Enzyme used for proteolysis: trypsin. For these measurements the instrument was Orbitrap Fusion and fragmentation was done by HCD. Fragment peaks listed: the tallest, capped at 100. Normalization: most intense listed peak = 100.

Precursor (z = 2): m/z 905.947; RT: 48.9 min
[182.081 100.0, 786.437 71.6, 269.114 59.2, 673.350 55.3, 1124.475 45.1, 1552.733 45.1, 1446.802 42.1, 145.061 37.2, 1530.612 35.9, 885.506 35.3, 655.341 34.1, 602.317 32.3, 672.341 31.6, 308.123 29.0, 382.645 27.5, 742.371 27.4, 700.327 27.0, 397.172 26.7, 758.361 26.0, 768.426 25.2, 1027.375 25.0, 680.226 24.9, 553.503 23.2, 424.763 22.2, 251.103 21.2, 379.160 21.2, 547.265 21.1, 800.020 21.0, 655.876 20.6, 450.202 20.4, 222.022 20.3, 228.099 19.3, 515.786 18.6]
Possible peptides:
* IGTSSGVAIVSGDQAAAGSY: strong, 90%
Modifications: none
Share of listed intensity explained: 52%
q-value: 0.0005
Measured neutral mass: 1809.879 Da
Residues the ladder does not order: I1-V7, S11-A16, A17-G18
Ions assigned: 145.061 SG internal; 182.081 y(1); 251.103 y(2)-H2O; 269.114 y(2); 308.123 y(3)-H2O; 379.160 y(4)-H2O; 397.172 y(4); 450.202 y(5)-H2O; 602.317 b(7); 655.341 b(8)-H2O; 673.350 b(8); 768.426 b(9)-H2O; 786.437 b(9); 885.506 b(10)